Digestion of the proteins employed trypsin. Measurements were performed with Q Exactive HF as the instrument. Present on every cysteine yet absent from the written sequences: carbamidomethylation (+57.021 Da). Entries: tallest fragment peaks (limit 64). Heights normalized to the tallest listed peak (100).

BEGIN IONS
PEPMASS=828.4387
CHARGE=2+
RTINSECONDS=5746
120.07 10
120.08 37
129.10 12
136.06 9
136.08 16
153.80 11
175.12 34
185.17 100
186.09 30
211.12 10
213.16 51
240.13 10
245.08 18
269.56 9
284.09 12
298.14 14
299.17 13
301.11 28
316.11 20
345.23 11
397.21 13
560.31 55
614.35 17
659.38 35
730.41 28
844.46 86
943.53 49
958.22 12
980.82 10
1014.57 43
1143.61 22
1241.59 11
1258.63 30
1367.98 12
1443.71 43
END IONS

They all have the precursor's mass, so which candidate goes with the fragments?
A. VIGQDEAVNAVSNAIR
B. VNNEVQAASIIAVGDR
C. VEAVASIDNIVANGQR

Which one? A, VIGQDEAVNAVSNAIR.

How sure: secure, 99%
Identified fragments:
175.12 → y1
560.31 → y5
659.38 → y6
730.41 → y7
844.46 → y8
943.53 → y9
1014.57 → y10
1143.61 → y11
1258.63 → y12
1443.71 → y14
213.16 → b2
185.17 → a2
186.09 → int. GQ
245.08 → int. DE
299.17 → int. IGQ
301.11 → int. GQD
316.11 → int. DEA